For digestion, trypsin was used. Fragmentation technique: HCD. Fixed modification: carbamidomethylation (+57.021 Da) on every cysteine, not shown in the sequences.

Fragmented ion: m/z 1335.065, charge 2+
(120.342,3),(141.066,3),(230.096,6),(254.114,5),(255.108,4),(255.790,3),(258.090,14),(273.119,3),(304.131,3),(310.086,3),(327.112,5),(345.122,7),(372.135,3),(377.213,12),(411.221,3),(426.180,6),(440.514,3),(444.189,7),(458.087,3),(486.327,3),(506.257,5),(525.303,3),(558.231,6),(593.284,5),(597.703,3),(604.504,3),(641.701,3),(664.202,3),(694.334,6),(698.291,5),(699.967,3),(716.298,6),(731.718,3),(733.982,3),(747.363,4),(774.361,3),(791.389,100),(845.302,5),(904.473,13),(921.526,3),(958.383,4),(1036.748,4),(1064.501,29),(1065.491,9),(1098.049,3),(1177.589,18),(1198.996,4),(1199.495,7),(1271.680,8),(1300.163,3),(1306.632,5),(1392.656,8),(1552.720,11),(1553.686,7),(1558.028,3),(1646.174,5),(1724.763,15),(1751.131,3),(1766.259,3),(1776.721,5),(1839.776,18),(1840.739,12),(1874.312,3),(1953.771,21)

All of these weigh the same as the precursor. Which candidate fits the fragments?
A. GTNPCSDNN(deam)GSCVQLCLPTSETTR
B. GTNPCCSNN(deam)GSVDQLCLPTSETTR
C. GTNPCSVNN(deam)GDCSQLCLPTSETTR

GTNPCSVNN(deam)GDCSQLCLPTSETTR, option C. Matched b and y ion counts: 10 for A, 10 for B and 15 for C.

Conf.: 95%
What each peak is: 791.39 y7, 1064.50 y9, 1839.78 y16, 1177.59 y10, 1724.76 y15, 258.09 internal-PC, 904.47 y8, 377.21 y3, 1552.72 y13, 1392.66 y12, 1199.50 y21++ M+1, 444.19 internal-PCSV, 345.12 internal-PCS, 558.23 internal-PCSVN, 230.10 internal-PC-CO, 694.33 y6, 716.30 b7, 327.11 internal-PCS-H2O, 506.26 y4, 698.29 b7-H2O, 593.28 y5, 1199.00 y21++, 255.11 b3-H2O, 141.07 b2-H2O, 774.36 y7-NH3, 273.12 b3, 372.14 internal-NPC